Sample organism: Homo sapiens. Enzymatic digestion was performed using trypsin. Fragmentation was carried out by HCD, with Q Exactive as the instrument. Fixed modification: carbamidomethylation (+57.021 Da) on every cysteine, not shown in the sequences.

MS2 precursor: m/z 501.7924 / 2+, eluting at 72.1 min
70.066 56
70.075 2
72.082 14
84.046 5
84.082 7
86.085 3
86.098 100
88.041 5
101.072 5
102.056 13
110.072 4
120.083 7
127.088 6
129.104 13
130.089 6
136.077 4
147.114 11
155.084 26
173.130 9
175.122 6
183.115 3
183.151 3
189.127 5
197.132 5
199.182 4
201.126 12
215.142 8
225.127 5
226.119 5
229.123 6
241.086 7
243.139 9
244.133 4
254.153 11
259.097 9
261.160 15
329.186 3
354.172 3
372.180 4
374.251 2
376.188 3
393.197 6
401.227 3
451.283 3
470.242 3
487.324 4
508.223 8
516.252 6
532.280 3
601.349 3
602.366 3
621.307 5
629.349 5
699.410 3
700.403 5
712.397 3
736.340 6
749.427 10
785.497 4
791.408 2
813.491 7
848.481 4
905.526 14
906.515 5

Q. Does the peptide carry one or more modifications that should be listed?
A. No, nothing to report.

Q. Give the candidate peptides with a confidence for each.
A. PGVFDLINK
ID confidence: 0.99
Could also be: nothing close

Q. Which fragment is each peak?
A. 70.07 = imm P; 72.08 = imm V; 84.08 = imm K-NH3; 86.10 = imm L/I; 88.04 = imm D; 120.08 = imm F; 127.09 = a2; 129.10 = y1-H2O; 130.09 = y1-NH3; 147.11 = y1; 155.08 = b2; 201.13 = DL-CO internal; 229.12 = DL internal; 244.13 = y2-NH3; 254.15 = b3; 261.16 = y2; 374.25 = y3; 401.23 = b4; 487.32 = y4; 516.25 = b5; 602.37 = y5; 629.35 = b6; 749.43 = y6; 905.53 = y8

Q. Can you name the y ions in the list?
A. y1, y2, y3, y4, y5, y6 and y8.

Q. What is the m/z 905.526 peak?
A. For m/z 905.526, the assignment is y8: the last 8 residues (GVFDLINK), charge 1+.

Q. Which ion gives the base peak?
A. The peak at m/z 86.098 is assigned to imm L/I, which represents the immonium ion of leucine or isoleucine.